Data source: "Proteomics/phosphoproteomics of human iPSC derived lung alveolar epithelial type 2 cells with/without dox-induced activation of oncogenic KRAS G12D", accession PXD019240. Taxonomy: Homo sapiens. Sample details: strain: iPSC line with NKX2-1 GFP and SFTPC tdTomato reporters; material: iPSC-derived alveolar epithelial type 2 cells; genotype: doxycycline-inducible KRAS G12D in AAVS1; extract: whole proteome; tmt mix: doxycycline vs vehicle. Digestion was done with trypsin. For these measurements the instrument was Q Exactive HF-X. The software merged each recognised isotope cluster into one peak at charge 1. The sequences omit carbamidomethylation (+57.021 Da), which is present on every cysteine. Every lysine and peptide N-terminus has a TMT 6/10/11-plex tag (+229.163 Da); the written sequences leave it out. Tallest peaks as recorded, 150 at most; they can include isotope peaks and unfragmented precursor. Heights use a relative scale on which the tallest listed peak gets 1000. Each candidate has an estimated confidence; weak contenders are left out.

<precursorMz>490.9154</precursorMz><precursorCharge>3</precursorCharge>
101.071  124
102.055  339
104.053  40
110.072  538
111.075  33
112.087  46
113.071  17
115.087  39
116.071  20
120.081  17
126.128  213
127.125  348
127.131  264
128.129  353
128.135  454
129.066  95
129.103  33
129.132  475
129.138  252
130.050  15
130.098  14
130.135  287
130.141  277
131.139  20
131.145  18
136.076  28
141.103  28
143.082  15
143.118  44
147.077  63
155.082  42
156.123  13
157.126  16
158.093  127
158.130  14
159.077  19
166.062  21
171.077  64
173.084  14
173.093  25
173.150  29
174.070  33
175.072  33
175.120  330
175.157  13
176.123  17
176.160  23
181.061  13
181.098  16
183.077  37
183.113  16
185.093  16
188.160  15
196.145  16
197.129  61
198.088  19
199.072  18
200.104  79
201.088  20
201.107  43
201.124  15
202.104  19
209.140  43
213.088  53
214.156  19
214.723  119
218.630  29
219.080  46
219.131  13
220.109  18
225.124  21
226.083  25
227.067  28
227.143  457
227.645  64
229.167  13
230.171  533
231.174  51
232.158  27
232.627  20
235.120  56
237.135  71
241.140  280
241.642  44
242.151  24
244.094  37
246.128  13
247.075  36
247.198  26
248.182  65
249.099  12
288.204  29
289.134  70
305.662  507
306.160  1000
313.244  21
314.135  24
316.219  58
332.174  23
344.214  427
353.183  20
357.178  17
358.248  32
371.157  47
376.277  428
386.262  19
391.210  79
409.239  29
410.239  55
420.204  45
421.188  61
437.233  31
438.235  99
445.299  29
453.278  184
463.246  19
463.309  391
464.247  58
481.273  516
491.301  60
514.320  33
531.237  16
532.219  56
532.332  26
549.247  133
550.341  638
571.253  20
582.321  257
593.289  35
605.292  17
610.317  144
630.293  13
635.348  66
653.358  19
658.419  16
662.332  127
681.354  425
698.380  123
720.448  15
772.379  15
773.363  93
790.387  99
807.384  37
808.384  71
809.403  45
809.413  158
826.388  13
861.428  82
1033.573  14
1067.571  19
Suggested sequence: NHEAQIQDMR
Estimated probability: 99%
Modified residues: only the fixed ones; Calculated mass: 1469.7248 Da; Intensity explained: 68%; Bond coverage: 9 of 9; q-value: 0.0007; Taxon: Homo sapiens; Precursor neutral mass: 1469.724 Da; Order taken from the database: none
Fragment annotation: 101.07 imm Q, 102.06 imm E, 104.05 imm M, 110.07 imm H, 111.08 imm H 13C, 112.09 imm R-NH3, 126.13 reporter, 127.13 reporter, 127.13 reporter, 128.13 reporter, 128.14 reporter, 129.13 reporter, 129.14 reporter, 130.14 reporter, 130.14 reporter, 131.14 reporter, 131.15 reporter, 158.09 y1-NH3, 173.09 int. EA-CO, 175.12 y1, 176.12 y1 13C, 183.08 int. EA-H2O, 200.10 int. AQ, 201.09 int. EA, 214.16 int. QI-CO, 219.08 int. DM-CO, 230.17 intact tag, 231.17 intact tag 13C, 232.63 b2-NH3++, 241.14 b2++, 241.64 b2++ 13C, 242.15 int. QI, 244.09 int. QD, 247.08 int. DM, 289.13 y2-NH3, 305.66 b3++, 306.16 y2, 316.22 a1, 332.17 b4-H2O++, 344.21 b1, 357.18 int. IQD, 421.19 y3, 453.28 a2, 464.25 b2-NH3, 481.27 b2, 531.24 y4-H2O, 532.22 y4-NH3, 549.25 y4, 582.32 a3, 593.29 b3-NH3, 610.32 b3, 653.36 a4, 662.33 y5, 681.35 b4, 772.38 y6-H2O, 773.36 y6-NH3, 790.39 y6, 809.41 b5, 861.43 y7